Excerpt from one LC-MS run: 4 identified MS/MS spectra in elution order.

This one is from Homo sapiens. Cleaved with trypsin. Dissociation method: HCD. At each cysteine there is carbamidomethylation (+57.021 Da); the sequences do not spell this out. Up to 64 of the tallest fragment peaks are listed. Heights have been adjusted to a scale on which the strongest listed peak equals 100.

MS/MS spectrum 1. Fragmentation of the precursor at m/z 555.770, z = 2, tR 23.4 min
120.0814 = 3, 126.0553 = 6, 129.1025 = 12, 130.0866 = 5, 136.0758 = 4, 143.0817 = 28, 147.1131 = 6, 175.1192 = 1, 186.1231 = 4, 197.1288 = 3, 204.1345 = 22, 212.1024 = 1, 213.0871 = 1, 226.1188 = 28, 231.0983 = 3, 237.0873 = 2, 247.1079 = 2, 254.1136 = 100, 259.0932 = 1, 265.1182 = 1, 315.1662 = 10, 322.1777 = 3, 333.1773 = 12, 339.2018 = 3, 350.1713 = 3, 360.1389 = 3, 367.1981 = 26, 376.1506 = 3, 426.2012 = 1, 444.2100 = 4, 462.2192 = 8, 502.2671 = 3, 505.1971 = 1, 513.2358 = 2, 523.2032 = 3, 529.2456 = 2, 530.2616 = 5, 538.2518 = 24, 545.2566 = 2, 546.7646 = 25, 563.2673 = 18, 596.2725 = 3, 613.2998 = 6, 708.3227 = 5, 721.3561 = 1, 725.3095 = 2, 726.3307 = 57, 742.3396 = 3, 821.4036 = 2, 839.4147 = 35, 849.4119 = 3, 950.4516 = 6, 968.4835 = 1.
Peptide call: (ac)-TQIYTEEGK
Match probability: 0.99
Share of listed intensity explained: 74%
Organism: Homo sapiens
Precursor neutral mass: 1109.525 Da
Peak annotations:
120.0814 = 3 n/a, 126.0553 = 6 n/a, 129.1025 = 12 y1-H2O, 130.0866 = 5 y1-NH3, 136.0758 = 4 imm Y, 143.0817 = 28 n/a, 147.1131 = 6 y1, 175.1192 = 1 n/a, 186.1231 = 4 y2-H2O, 197.1288 = 3 n/a, 204.1345 = 22 y2, 212.1024 = 1 n/a, 213.0871 = 1 int. TE-H2O, 226.1188 = 28 n/a, 231.0983 = 3 int. TE, 237.0873 = 2 n/a, 247.1079 = 2 int. YT-H2O, 254.1136 = 100 b2-H2O, 259.0932 = 1 int. EE, 265.1182 = 1 int. YT, 315.1662 = 10 y3-H2O, 322.1777 = 3 n/a, 333.1773 = 12 y3, 339.2018 = 3 n/a, 350.1713 = 3 n/a, 360.1389 = 3 int. TEE, 367.1981 = 26 b3-H2O, 376.1506 = 3 n/a, 426.2012 = 1 n/a, 444.2100 = 4 y4-H2O, 462.2192 = 8 y4, 502.2671 = 3 n/a, 505.1971 = 1 n/a, 513.2358 = 2 n/a, 523.2032 = 3 int. YTEE, 529.2456 = 2 n/a, 530.2616 = 5 b4-H2O, 538.2518 = 24 n/a, 545.2566 = 2 y5-H2O, 546.7646 = 25 parent-H2O 2+, 563.2673 = 18 y5, 596.2725 = 3 n/a, 613.2998 = 6 n/a, 708.3227 = 5 y6-H2O, 721.3561 = 1 n/a, 725.3095 = 2 n/a, 726.3307 = 57 y6, 742.3396 = 3 n/a, 821.4036 = 2 y7-H2O, 839.4147 = 35 y7, 849.4119 = 3 n/a, 950.4516 = 6 y8-NH3, 968.4835 = 1 n/a.

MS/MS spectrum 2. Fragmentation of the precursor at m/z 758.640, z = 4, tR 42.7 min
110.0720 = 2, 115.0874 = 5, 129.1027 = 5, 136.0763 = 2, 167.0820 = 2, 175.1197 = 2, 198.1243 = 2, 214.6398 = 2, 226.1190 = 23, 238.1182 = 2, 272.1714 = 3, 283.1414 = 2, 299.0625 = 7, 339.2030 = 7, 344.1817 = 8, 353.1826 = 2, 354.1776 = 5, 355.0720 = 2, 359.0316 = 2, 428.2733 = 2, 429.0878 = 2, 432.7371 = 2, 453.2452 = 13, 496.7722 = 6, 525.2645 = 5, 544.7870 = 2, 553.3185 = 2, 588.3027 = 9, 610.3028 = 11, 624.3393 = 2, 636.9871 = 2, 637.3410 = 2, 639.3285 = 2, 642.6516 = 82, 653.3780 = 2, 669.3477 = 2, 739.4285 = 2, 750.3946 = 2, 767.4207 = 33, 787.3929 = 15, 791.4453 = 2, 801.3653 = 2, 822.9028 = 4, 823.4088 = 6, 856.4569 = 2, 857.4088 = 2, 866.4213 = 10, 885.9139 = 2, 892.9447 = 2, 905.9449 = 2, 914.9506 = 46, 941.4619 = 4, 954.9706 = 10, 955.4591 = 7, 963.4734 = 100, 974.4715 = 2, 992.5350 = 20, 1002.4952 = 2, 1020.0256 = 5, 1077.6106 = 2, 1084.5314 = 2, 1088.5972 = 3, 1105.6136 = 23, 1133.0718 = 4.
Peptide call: KWPQGAVPQLPPSAPATSEMTTTPERPR selected as M+1
Match probability: 0.90
Share of listed intensity explained: 84%
Organism: Homo sapiens
Precursor neutral mass: 3030.531 Da (M+1 peak)
Peak annotations:
110.0720 = 2 n/a, 115.0874 = 5 n/a, 129.1027 = 5 n/a, 136.0763 = 2 n/a, 167.0820 = 2 n/a, 175.1197 = 2 y1, 198.1243 = 2 int. PQ-CO, 214.6398 = 2 y3 2+, 226.1190 = 23 int. PQ, 238.1182 = 2 n/a, 272.1714 = 3 y2, 283.1414 = 2 int. PQG, 299.0625 = 7 n/a, 339.2030 = 7 int. PQL, 344.1817 = 8 n/a, 353.1826 = 2 int. PPSA, 354.1776 = 5 int. PQGA, 355.0720 = 2 n/a, 359.0316 = 2 n/a, 428.2733 = 2 y3, 429.0878 = 2 n/a, 432.7371 = 2 b8 2+, 453.2452 = 13 int. PQGAV, 496.7722 = 6 b9 2+, 525.2645 = 5 y14 3+, 544.7870 = 2 y9 2+, 553.3185 = 2 b10 2+, 588.3027 = 9 n/a, 610.3028 = 11 y17 3+, 624.3393 = 2 n/a, 636.9871 = 2 n/a, 637.3410 = 2 y5-NH3, 639.3285 = 2 n/a, 642.6516 = 82 y18 3+, 653.3780 = 2 n/a, 669.3477 = 2 n/a, 739.4285 = 2 a7, 750.3946 = 2 b7-NH3, 767.4207 = 33 b7, 787.3929 = 15 y14 2+, 791.4453 = 2 n/a, 801.3653 = 2 n/a, 822.9028 = 4 y15 2+, 823.4088 = 6 y15 2+ isotope, 856.4569 = 2 y7, 857.4088 = 2 y16-H2O 2+, 866.4213 = 10 y16 2+, 885.9139 = 2 n/a, 892.9447 = 2 n/a, 905.9449 = 2 y17-H2O 2+, 914.9506 = 46 y17 2+, 941.4619 = 4 n/a, 954.9706 = 10 y18-NH3 2+, 955.4591 = 7 n/a, 963.4734 = 100 y18 2+, 974.4715 = 2 n/a, 992.5350 = 20 b9, 1002.4952 = 2 n/a, 1020.0256 = 5 y19 2+, 1077.6106 = 2 n/a, 1084.5314 = 2 n/a, 1088.5972 = 3 b10-NH3, 1105.6136 = 23 b10, 1133.0718 = 4 n/a.

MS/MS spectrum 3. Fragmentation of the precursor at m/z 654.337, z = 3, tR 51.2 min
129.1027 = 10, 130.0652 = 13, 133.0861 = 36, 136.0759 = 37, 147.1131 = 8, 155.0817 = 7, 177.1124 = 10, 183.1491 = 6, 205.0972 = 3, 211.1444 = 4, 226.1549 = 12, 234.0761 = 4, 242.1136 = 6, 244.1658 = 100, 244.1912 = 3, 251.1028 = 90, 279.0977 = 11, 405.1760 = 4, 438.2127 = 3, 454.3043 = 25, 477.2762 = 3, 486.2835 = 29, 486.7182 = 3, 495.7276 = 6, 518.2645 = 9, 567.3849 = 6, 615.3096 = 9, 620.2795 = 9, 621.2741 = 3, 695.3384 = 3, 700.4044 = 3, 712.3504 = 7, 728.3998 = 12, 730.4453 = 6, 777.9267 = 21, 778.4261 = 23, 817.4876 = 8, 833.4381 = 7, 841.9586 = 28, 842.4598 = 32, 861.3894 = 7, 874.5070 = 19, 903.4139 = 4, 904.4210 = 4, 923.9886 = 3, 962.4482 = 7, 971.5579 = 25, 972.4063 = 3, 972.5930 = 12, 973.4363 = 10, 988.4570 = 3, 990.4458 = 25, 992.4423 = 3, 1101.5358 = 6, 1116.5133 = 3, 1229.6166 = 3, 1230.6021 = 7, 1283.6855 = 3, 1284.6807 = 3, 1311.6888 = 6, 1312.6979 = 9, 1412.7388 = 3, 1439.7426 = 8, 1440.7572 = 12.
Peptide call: N(deam)YQGRPWSPGSYLPIPK
Match probability: 0.99
Share of listed intensity explained: 74%
Organism: Homo sapiens
Precursor neutral mass: 1959.989 Da
Peak annotations:
129.1027 = 10 y1-H2O, 130.0652 = 13 n/a, 133.0861 = 36 n/a, 136.0759 = 37 imm Y, 147.1131 = 8 y1, 155.0817 = 7 int. PG, 177.1124 = 10 n/a, 183.1491 = 6 int. LP-CO, 205.0972 = 3 n/a, 211.1444 = 4 int. LP, 226.1549 = 12 y2-H2O, 234.0761 = 4 n/a, 242.1136 = 6 int. SPG, 244.1658 = 100 y2, 244.1912 = 3 n/a, 251.1028 = 90 a2, 279.0977 = 11 b2, 405.1760 = 4 int. PGSY, 438.2127 = 3 n/a, 454.3043 = 25 y4, 477.2762 = 3 y9-H2O 2+, 486.2835 = 29 y9 2+, 486.7182 = 3 b8-H2O 2+, 495.7276 = 6 b8 2+, 518.2645 = 9 int. PGSYL, 567.3849 = 6 y5, 615.3096 = 9 n/a, 620.2795 = 9 b5, 621.2741 = 3 n/a, 695.3384 = 3 n/a, 700.4044 = 3 n/a, 712.3504 = 7 n/a, 728.3998 = 12 n/a, 730.4453 = 6 y6, 777.9267 = 21 y14 2+, 778.4261 = 23 y14 2+ isotope, 817.4876 = 8 y7, 833.4381 = 7 y15-NH3 2+, 841.9586 = 28 y15 2+, 842.4598 = 32 y15 2+ isotope, 861.3894 = 7 n/a, 874.5070 = 19 y8, 903.4139 = 4 b7, 904.4210 = 4 b7 isotope, 923.9886 = 3 n/a, 962.4482 = 7 a8, 971.5579 = 25 y9, 972.4063 = 3 n/a, 972.5930 = 12 n/a, 973.4363 = 10 n/a, 988.4570 = 3 n/a, 990.4458 = 25 b8, 992.4423 = 3 n/a, 1101.5358 = 6 n/a, 1116.5133 = 3 n/a, 1229.6166 = 3 n/a, 1230.6021 = 7 n/a, 1283.6855 = 3 n/a, 1284.6807 = 3 n/a, 1311.6888 = 6 n/a, 1312.6979 = 9 n/a, 1412.7388 = 3 n/a, 1439.7426 = 8 n/a, 1440.7572 = 12 n/a.

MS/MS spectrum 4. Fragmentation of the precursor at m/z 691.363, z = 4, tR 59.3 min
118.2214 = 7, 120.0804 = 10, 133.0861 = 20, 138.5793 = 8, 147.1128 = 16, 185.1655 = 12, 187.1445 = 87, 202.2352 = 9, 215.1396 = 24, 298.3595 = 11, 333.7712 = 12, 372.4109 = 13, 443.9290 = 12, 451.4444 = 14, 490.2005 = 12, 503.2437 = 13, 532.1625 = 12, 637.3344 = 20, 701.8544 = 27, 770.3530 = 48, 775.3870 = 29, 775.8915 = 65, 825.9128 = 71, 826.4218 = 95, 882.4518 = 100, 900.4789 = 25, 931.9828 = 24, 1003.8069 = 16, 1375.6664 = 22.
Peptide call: TIELTDNIVITFESGRPDQMILEK
Match probability: 0.90
Share of listed intensity explained: 70%
Organism: Homo sapiens
Precursor neutral mass: 2761.423 Da
Peak annotations:
118.2214 = 7 n/a, 120.0804 = 10 imm F, 133.0861 = 20 n/a, 138.5793 = 8 y2 2+, 147.1128 = 16 y1, 185.1655 = 12 n/a, 187.1445 = 87 a2, 202.2352 = 9 n/a, 215.1396 = 24 b2, 298.3595 = 11 n/a, 333.7712 = 12 n/a, 372.4109 = 13 n/a, 443.9290 = 12 n/a, 451.4444 = 14 n/a, 490.2005 = 12 n/a, 503.2437 = 13 n/a, 532.1625 = 12 n/a, 637.3344 = 20 y11 2+, 701.8544 = 27 y12 2+, 770.3530 = 48 b7-NH3, 775.3870 = 29 y13 2+, 775.8915 = 65 n/a, 825.9128 = 71 y14 2+, 826.4218 = 95 y14 2+ isotope, 882.4518 = 100 y15 2+, 900.4789 = 25 b8, 931.9828 = 24 y16 2+, 1003.8069 = 16 n/a, 1375.6664 = 22 n/a.